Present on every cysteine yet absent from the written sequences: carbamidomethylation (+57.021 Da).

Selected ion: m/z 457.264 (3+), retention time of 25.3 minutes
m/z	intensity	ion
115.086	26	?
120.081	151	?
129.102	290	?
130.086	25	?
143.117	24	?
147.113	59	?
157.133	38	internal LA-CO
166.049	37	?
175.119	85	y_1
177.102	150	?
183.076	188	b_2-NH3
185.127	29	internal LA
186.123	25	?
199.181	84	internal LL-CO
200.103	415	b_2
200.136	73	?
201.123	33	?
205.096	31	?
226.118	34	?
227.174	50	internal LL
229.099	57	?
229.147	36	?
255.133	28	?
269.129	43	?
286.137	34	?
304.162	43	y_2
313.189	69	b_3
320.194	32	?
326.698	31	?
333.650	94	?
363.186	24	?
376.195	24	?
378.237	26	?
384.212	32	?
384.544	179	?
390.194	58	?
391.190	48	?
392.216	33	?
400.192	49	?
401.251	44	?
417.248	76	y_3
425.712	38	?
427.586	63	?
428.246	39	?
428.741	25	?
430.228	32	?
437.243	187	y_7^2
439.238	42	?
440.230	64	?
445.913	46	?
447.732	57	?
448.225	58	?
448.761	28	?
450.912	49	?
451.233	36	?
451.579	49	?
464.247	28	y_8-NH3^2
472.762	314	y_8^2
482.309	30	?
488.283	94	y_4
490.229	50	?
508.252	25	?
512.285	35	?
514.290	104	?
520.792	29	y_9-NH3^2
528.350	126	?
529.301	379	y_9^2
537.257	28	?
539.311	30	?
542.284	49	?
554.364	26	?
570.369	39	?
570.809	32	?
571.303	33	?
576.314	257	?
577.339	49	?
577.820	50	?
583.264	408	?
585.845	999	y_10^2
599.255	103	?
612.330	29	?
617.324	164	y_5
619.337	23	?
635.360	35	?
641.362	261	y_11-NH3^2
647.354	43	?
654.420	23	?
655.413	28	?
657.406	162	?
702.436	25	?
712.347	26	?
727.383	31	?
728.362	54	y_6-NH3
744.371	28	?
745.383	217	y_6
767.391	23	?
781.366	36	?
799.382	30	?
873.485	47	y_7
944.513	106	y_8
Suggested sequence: AQLLAKQEALER (99%)
PTMs: none; Chemical formula: C59H104N18O19; Theoretical neutral mass: 1368.7725 Da; Neutral mass: 1368.770 Da; Order not shown by the fragments: A1-Q2

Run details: Experimental condition: run type: standard. How were the ions fragmented? By HCD. Source: synthetic peptides.